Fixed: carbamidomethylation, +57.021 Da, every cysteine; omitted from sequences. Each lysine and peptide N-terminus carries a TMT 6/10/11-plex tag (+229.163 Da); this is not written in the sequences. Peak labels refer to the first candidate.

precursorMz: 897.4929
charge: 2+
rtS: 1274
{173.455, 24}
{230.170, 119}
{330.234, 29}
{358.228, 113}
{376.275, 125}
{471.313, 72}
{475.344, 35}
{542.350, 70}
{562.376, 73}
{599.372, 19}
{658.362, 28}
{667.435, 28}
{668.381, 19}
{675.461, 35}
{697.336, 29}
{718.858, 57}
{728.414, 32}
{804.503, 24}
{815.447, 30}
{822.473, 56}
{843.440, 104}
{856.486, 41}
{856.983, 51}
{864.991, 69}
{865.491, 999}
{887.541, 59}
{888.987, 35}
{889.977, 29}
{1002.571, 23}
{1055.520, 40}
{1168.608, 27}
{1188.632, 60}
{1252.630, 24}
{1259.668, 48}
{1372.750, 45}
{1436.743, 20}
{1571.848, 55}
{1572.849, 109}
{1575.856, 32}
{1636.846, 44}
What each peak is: 376.28: y1, 475.34: y2, 562.38: y3, 675.46: y4, 804.50: y5, 1252.63: y9, 1436.74: y11, 358.23: b1, 471.31: b2, 542.35: b3, 599.37: b4, 728.41: b5, 843.44: b6, 887.54: y6-CH4SO, 1002.57: y7-CH4SO, 1188.63: y9-CH4SO, 1259.67: y10-CH4SO, 1372.75: y11-CH4SO, 1055.52: b8-CH4SO, 1168.61: b9-CH4SO, 330.23: a1, 815.45: a6, 865.49: p-CH4SO^2, 230.17: intact tag
Peptide candidates: {"QLAGEDM(ox)EISVK": 0.99}
Modified residues: oxidation on M7 | Formula: C71[13C]8H134N16[15N]2O26S | Calculated mass: 1792.9646 Da | Intensity explained: 76% | Bond coverage: 11 of 11 | Protein: Calpain-1 catalytic subunit (CAPN1, P07384) | Protein positions: 553-564 | Organism: Homo sapiens | Residues the ladder does not order: none

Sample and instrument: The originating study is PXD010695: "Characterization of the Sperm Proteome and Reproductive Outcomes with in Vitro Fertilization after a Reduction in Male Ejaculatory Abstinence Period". Species: Homo sapiens. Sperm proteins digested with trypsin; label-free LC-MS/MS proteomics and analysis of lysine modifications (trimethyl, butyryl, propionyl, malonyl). Sample conditions: material: sperm from semen; clinical group: normal. Proteolysis was carried out with trypsin. Setup: Orbitrap Fusion, HCD.